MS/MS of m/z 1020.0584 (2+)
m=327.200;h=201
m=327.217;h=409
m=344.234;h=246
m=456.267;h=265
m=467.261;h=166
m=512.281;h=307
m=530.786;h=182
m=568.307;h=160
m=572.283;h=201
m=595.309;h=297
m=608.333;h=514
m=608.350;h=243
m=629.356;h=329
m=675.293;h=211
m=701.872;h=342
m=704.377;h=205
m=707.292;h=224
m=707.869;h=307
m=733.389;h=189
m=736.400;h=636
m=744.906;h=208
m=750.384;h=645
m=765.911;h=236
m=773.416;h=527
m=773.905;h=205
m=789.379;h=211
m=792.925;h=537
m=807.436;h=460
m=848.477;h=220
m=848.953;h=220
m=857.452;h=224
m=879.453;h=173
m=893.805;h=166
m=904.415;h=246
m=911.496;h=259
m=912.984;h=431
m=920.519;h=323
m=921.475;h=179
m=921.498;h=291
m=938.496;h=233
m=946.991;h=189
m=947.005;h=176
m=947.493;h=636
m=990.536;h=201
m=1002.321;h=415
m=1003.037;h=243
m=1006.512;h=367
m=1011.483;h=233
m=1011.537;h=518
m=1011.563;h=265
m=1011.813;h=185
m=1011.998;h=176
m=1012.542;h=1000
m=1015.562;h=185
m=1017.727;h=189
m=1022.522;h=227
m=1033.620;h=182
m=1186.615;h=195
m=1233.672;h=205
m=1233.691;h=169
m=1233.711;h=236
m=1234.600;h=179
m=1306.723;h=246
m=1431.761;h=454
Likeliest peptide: VVQQGTHQQLLAQGGLYAK
Est. probability: 99%
PTMs: none | Theoretical neutral mass: 2038.0960 Da | Precursor mass error: +3.1 ppm | Explained intensity: 38% | Cleavages seen: 13 of 18 | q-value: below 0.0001 | Species: Homo sapiens | Observed mass: 2038.102 Da | Stretches of unproven order: V1-Q3, T6-H7, L16-Y17
Fragment matches: y6 (608.33) | y7 (736.40) | y8 (807.44) | y9 (920.52) | y10 (1033.62) | y15(2+) (792.93) | b3 (327.20) | b5 (512.28) | b7 (750.38) | b9 (1006.51) | b13 (1431.76) | b14(2+) (744.91) | b15(2+) (773.42) | b17(2+) (911.50) | b18(2+) (947.01) | b6-H2O (595.31) | b13-NH3(2+) (707.87) | b18-NH3(2+) (938.50) | prec-NH3(2+) (1011.54)

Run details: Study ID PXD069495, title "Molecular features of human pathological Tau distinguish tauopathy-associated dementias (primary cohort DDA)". Organism(s): Homo sapiens. Sample conditions: material: cerebral cortex; clinical group: Alzheimer disease; extract: sarkosyl-insoluble fraction. Digestion was done with trypsin. The mass spectrometer used for acquisition was timsTOF Pro.